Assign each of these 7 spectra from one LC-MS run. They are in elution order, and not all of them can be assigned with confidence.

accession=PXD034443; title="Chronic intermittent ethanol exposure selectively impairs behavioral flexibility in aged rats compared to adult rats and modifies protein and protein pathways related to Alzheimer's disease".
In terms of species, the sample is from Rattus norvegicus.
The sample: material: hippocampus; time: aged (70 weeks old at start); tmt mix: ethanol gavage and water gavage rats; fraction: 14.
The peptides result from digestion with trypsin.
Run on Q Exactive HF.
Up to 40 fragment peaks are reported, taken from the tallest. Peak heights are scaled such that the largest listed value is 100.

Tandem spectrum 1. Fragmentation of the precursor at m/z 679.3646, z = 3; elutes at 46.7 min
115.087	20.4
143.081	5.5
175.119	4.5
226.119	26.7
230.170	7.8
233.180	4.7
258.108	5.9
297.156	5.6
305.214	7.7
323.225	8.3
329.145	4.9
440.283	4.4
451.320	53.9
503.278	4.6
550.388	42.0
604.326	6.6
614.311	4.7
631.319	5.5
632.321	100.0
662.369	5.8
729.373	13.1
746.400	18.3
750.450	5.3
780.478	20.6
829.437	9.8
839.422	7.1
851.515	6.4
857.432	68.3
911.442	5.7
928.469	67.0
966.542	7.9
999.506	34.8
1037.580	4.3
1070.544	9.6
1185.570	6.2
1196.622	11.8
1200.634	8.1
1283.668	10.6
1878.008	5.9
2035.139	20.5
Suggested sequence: (+304.21)-ES(-18.01)EPQAAADATEVK(+304.21)
Certainty: tentative
Other candidates: (+304.21)-E(-18.01)SEPQAAADATEVK(+304.21) (doubtful); (+304.21)-ESE(-18.01)PQAAADATEVK(+304.21) (doubtful)
Peak labels (top candidate): 451.320 y1+ | 550.388 y2+ | 780.478 y4+ | 851.515 y5+ | 966.542 y6+ | 1037.580 y7+ | 503.278 b2+ | 632.321 b3+ | 729.373 b4+ | 857.432 b5+ | 928.469 b6+ | 999.506 b7+ | 1070.544 b8+ | 1185.570 b9+ | 614.311 b3-H2O+ | 839.422 b5-H2O+ | 911.442 b6-NH3+ | 604.326 a3+ | 829.437 a5+ | 115.087 internal AA-CO | 143.081 internal AA | 226.119 internal PQ | 258.108 internal AAD | 297.156 internal PQA | 329.145 internal AAAD | 305.214 intact tag

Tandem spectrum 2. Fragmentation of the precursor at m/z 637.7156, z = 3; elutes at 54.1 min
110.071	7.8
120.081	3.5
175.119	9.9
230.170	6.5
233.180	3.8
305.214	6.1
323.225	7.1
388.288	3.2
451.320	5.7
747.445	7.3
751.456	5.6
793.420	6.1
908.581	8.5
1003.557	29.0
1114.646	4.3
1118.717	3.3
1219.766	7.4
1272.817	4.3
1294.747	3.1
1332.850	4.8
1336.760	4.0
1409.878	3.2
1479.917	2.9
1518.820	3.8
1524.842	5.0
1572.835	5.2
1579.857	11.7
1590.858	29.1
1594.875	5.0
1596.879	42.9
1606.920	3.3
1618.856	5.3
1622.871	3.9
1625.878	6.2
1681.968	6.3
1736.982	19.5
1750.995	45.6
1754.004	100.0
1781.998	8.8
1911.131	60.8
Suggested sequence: (+304.21)-NGK(+304.21)PITIFQER
Certainty: fairly confident
Residues the ladder does not order: N1-K3, P4-I5, Q9-E10
Peak labels: 175.119 y1+ | 793.420 y6+ | 1003.557 y8+ | 908.581 b3+ | 1118.717 b5+ | 1219.766 b6+ | 1332.850 b7+ | 1479.917 b8+ | 1911.131 precursor+ | 120.081 F immonium | 305.214 intact tag

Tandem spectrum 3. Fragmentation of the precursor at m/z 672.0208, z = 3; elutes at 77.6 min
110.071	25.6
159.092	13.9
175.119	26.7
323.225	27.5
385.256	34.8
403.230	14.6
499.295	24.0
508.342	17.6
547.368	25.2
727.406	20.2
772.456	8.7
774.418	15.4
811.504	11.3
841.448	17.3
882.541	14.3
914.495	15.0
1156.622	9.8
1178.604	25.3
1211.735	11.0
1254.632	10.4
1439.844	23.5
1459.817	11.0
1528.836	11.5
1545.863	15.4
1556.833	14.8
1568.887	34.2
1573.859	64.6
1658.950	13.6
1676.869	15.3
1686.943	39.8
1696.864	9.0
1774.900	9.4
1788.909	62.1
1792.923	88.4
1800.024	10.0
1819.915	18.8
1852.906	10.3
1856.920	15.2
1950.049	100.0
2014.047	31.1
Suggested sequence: (+304.21)-AVM(+15.99)VDLEPTVVDEVR + a sodium ion in place of a proton (+21.982 Da) (site open)
Certainty: doubtful
Peak labels: 175.119 y1+ | 403.230 y3+ | 914.495 y8+ | 1178.604 y10+ | 772.456 b5-CH4SO+ | 1676.869 b13-CH4SO+ | 2014.047 precursor+

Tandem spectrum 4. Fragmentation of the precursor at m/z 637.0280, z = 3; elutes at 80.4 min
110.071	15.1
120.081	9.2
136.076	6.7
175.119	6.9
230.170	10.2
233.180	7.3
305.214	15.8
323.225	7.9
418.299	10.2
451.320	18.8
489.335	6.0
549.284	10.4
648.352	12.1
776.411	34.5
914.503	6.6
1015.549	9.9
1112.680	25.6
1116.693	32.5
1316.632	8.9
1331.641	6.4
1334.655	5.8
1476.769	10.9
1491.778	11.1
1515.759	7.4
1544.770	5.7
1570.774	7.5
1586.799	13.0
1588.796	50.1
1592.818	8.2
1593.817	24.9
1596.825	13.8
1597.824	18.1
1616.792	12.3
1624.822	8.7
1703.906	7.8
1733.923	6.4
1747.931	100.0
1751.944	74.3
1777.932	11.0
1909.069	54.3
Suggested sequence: unknown

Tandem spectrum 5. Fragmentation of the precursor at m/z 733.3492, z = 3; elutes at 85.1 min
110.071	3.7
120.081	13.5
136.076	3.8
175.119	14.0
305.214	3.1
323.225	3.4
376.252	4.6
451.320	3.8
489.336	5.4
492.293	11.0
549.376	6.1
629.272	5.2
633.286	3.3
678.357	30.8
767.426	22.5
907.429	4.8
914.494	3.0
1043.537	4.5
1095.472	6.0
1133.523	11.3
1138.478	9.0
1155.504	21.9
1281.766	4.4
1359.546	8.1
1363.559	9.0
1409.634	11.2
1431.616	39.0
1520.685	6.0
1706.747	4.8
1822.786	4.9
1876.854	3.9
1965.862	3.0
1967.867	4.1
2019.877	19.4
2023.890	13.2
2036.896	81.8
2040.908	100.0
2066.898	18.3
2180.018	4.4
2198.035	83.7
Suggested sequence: (+304.21)-ALYDFEPENDGELGFR plus a sodium ion in place of a proton (+21.982 Da), site not determined
Certainty: fairly confident
Peak labels: 175.119 y1+ | 492.293 y4+ | 678.357 y6+ | 907.429 y8+ | 1155.504 y10+ | 1431.616 y12+ | 1822.786 y15+ | 376.252 b1+ | 489.336 b2+ | 767.426 b4+ | 914.494 b5+ | 1043.537 b6+ | 1520.685 b10+ | 1706.747 b12+ | 1876.854 b14+ | 1138.478 y10-NH3+ | 2198.035 precursor+ | 120.081 F immonium | 136.076 Y immonium | 305.214 intact tag

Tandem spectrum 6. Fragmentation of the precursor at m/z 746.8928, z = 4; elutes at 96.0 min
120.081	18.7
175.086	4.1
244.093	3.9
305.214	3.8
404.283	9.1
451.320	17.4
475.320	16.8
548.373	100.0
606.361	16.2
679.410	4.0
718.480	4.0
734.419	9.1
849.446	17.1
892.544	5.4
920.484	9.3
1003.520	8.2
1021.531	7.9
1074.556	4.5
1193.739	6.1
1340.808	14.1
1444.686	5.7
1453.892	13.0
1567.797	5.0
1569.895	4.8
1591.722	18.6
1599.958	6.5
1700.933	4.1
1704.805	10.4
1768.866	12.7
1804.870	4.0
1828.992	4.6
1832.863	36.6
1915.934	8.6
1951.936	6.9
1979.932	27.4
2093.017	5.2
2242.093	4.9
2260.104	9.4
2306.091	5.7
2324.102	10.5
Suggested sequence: unidentified

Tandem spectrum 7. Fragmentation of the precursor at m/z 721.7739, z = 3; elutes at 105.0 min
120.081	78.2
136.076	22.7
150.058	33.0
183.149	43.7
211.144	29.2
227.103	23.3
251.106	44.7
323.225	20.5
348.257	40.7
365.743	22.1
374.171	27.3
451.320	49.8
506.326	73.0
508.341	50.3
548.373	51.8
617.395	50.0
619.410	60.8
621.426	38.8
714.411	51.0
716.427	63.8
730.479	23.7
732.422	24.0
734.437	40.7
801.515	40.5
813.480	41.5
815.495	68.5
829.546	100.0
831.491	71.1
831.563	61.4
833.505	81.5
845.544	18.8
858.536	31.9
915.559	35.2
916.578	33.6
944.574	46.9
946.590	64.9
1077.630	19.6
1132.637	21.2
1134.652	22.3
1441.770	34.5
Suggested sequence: unassigned